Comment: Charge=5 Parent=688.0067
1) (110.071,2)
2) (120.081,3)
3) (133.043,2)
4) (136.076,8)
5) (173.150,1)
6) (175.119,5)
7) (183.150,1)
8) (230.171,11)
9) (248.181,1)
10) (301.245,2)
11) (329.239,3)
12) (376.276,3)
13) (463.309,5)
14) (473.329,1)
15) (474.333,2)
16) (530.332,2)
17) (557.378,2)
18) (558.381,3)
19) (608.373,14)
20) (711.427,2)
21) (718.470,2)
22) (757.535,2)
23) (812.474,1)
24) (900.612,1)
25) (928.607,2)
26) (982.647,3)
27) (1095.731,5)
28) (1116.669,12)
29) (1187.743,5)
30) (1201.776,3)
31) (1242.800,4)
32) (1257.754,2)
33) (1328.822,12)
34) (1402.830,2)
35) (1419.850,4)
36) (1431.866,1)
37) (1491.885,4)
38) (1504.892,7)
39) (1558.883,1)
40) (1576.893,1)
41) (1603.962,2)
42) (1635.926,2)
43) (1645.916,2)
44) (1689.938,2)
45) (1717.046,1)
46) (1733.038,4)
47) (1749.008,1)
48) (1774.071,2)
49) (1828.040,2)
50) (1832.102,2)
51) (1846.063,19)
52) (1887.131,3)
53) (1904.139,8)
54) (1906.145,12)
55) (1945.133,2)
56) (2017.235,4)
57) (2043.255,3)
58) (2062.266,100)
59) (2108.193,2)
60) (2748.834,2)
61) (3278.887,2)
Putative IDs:
#1 (+229.16)-MK(+229.16)PLMGVIYVPLTDK(+229.16)EK(+229.16)QWSR (0.99)
Mods: a TMT 6/10/11-plex tag on the N-terminus, a TMT 6/10/11-plex tag on K2, a TMT 6/10/11-plex tag on K15 and a TMT 6/10/11-plex tag on K17
Theoretical neutral mass: 3434.9957 Da
Precursor error: +0.4 ppm
Bonds covered: 12 of 20
Source protein: Protein-L-isoaspartate(D-aspartate) O-methyltransferase (PCMT1, P22061)
Protein's organism: Homo sapiens
Order not fixed by the main ion series: M1-K2, P3-L4, T13-D14, K15-S20
Peak labels: 1846.06 -> y11, 608.37 -> b7²⁺, 1328.82 -> b8, 1116.67 -> b6, 230.17 -> tag ion, 136.08 -> imm. Y, 175.12 -> y1, 1419.85 -> y7, 1491.89 -> b9, 928.61 -> b4, 530.33 -> b5²⁺, 1945.13 -> y12, 1828.04 -> y11-H2O, 1402.83 -> y7-NH3, 2108.19 -> y13, 718.47 -> b2, 1635.93 -> y9, 1749.01 -> y10, 900.61 -> a4

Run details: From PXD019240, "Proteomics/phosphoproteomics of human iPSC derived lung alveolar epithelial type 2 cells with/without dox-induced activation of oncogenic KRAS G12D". The sample originates from Homo sapiens. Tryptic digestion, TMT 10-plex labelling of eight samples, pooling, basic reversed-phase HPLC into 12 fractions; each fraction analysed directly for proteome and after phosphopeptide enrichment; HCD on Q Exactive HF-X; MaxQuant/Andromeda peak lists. Sample conditions: strain: iPSC line with NKX2-1 GFP and SFTPC tdTomato reporters; material: iPSC-derived alveolar epithelial type 2 cells; genotype: doxycycline-inducible KRAS G12D in AAVS1; extract: whole proteome; tmt mix: doxycycline vs vehicle. Protease for the digest: trypsin. Note that the instrument was Q Exactive HF-X. Note that fragments of known charge are reported as if singly charged.